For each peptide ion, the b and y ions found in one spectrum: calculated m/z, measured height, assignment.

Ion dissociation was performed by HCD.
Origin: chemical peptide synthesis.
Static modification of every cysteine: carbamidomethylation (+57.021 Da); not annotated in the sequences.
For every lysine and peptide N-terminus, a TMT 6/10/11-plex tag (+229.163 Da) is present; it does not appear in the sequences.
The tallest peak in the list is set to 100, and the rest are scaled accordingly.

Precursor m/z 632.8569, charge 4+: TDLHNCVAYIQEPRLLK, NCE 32
331.218 [1] <b1>
348.698 [31] <b4(2+)>
376.276 [4] <y1>
405.719 [43] <b5(2+)>
428.303 [60] <y5(2+)>
446.245 [64] <b2>
485.734 [47] <b6(2+)>
489.360 [2] <y2>
492.824 [2] <y6(2+)>
535.269 [22] <b7(2+)>
556.853 [12] <y7(2+)>
559.329 [37] <b3>
570.787 [27] <b8(2+)>
602.444 [3] <y3>
613.395 [22] <y8(2+)>
652.319 [9] <b9(2+)>
657.366 [6] <y14(3+)>
694.927 [44] <y9(2+)>
695.061 [23] <y15(3+)>
696.388 [22] <b4>
708.861 [3] <b10(2+)>
730.445 [100] <y10(2+)>
772.890 [2] <b11(2+)>
779.980 [38] <y11(2+)>
810.431 [3] <b5>
837.411 [4] <b12(2+)>
855.598 [2] <y5>
859.995 [25] <y12(2+)>
917.016 [24] <y13(2+)>

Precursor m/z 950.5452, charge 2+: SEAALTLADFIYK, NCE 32
317.202 [20] <b1>
376.276 [71] <y1>
446.245 [53] <b2>
517.282 [49] <b3>
539.339 [91] <y2>
588.319 [86] <b4>
652.423 [30] <y3>
701.403 [86] <b5>
799.492 [100] <y4>
802.451 [63] <b6>
914.518 [44] <y5>
915.535 [50] <b7>
985.556 [63] <y6>
986.572 [51] <b8>
1098.640 [37] <y7>
1101.599 [79] <b9>
1199.687 [55] <y8>
1248.667 [27] <b10>
1312.771 [26] <y9>
1361.751 [28] <b11>
1383.808 [19] <y10>
1454.846 [17] <y11>
1524.815 [12] <b12>
1583.888 [7] <y12>

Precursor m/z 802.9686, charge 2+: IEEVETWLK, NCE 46
343.254 [61] <b1>
376.276 [56] <y1>
472.297 [67] <b2>
489.360 [28] <y2>
601.339 [100] <b3>
675.439 [10] <y3>
700.408 [31] <b4>
776.487 [9] <y4>
829.450 [42] <b5>
905.529 [2] <y5>
930.498 [14] <b6>

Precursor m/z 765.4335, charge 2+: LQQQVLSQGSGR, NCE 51
175.119 [45] <y1>
232.140 [13] <y2>
319.172 [7] <y3>
343.254 [100] <b1>
376.194 [15] <y4>
471.313 [88] <b2>
504.252 [6] <y5>
591.284 [10] <y6>
599.371 [51] <b3>
704.369 [6] <y7>
727.430 [42] <b4>
803.437 [4] <y8>
826.498 [7] <b5>
931.496 [2] <y9>
939.582 [1] <b6>
1059.554 [1] <y10>

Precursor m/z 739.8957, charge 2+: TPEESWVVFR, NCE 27
175.119 [19] <y1>
322.187 [3] <y2>
331.218 [100] <b1>
421.256 [3] <y3>
520.324 [2] <y4>
557.313 [10] <b3>
574.790 [6] <y9(2+)>
686.356 [11] <b4>
706.404 [2] <y5>
773.388 [5] <b5>
793.436 [10] <y6>
922.478 [6] <y7>
959.467 [3] <b6>
1058.536 [7] <b7>
1148.573 [44] <y9>
1157.604 [7] <b8>
1304.672 [3] <b9>

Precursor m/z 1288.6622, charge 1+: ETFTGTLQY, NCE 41
359.213 [100] <b1>
460.260 [80] <b2>
607.329 [46] <b3>
708.377 [29] <b4>
765.398 [40] <b5>
866.446 [8] <b6>

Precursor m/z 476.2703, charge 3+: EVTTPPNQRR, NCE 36
175.119 [91] <y1>
331.220 [16] <y2>
335.691 [18] <y5(2+)>
359.213 [49] <b1>
384.217 [39] <y6(2+)>
458.281 [63] <b2>
459.279 [17] <y3>
534.799 [24] <y9(2+)>
559.329 [96] <b3>
573.322 [14] <y4>
626.846 [13] <b9(2+)>
660.377 [100] <b4>
670.374 [43] <y5>
767.427 [37] <y6>

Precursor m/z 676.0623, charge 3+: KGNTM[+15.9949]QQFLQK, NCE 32
294.218 [4] <b1(2+)>
376.276 [75] <y1>
379.750 [14] <b3(2+)>
430.274 [18] <b4(2+)>
503.791 [29] <b5(2+)>
504.334 [100] <y2>
567.821 [50] <b6(2+)>
587.428 [7] <b1>
617.418 [100] <y3>
631.850 [100] <b7(2+)>
705.384 [68] <b8(2+)>
758.492 [7] <b3>
761.926 [39] <b9(2+)>
764.487 [96] <y4>
825.956 [18] <b10(2+)>
859.540 [7] <b4>
892.545 [32] <y5>
1006.576 [7] <b5>
1020.604 [18] <y6>

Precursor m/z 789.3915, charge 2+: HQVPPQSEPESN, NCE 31
220.093 [7] <y2>
367.229 [5] <b1>
446.188 [51] <y4>
458.764 [5] <b6(2+)>
495.288 [31] <b2>
594.356 [100] <b3>
615.327 [5] <b9(2+)>
679.849 [6] <b10(2+)>
916.520 [16] <b6>
984.427 [37] <y9>
1003.552 [5] <b7>
1132.595 [64] <b8>

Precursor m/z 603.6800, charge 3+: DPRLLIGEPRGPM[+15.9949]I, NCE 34
299.679 [2] <b3(2+)>
345.197 [100] <b1>
562.337 [5] <b8(2+)>
686.365 [3] <y6>
732.921 [25] <y13(2+)>

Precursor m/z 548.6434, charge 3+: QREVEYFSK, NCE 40
120.081 [48] <Imm-F>
257.669 [21] <b2(2+)>
322.190 [23] <b3(2+)>
358.229 [19] <b1>
371.724 [8] <b4(2+)>
376.276 [37] <y1>
436.245 [50] <b5(2+)>
463.308 [100] <y2>
514.330 [2] <b2>
517.777 [20] <b6(2+)>
591.311 [8] <b7(2+)>
610.376 [59] <y3>
634.827 [4] <b8(2+)>
643.372 [5] <b3>
742.441 [4] <b4>
773.440 [35] <y4>
871.484 [25] <b5>
902.482 [14] <y5>
1001.551 [9] <y6>
1034.547 [11] <b6>
1181.615 [5] <b7>
1268.647 [4] <b8>

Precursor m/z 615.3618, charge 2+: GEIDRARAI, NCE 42
132.102 [4] <y1>
203.139 [7] <y2>
287.192 [11] <b1>
293.693 [7] <y5(2+)>
351.206 [4] <y6(2+)>
359.240 [11] <y3>
400.727 [13] <b5(2+)>
407.748 [6] <y7(2+)>
416.234 [47] <b2>
430.277 [20] <y4>
436.245 [2] <b6(2+)>
472.270 [2] <y8(2+)>
514.296 [44] <b7(2+)>
529.318 [31] <b3>
549.815 [71] <b8(2+)>
586.378 [68] <y5>
644.345 [100] <b4>
701.405 [3] <y6>
800.446 [4] <b5>
814.489 [5] <y7>
871.484 [6] <b6>
1027.585 [3] <b7>

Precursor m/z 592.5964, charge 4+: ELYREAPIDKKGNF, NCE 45
166.086 [10] <y1>
359.213 [96] <b1>
396.234 [34] <b4(2+)>
460.756 [22] <b5(2+)>
472.297 [100] <b2>
496.274 [12] <b6(2+)>
526.337 [46] <y5(2+)>
544.801 [10] <b7(2+)>
583.850 [22] <y6(2+)>
635.360 [51] <b3>
640.392 [16] <y7(2+)>
658.856 [84] <b9(2+)>
688.919 [42] <y8(2+)>
694.409 [15] <y4>
724.437 [11] <y9(2+)>
991.541 [16] <b6>
1316.705 [23] <b9>

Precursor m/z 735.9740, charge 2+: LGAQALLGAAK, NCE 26
343.254 [50] <b1>
376.276 [44] <y1>
400.276 [16] <b2>
447.313 [34] <y2>
471.313 [31] <b3>
518.350 [21] <y3>
575.371 [100] <y4>
599.371 [35] <b4>
670.409 [48] <b5>
688.456 [61] <y5>
783.493 [66] <b6>
801.540 [46] <y6>
872.577 [38] <y7>
896.577 [76] <b7>
953.598 [18] <b8>
1000.635 [21] <y8>
1024.635 [34] <b9>
1071.672 [9] <y9>
1095.672 [25] <b10>
1128.694 [50] <y10>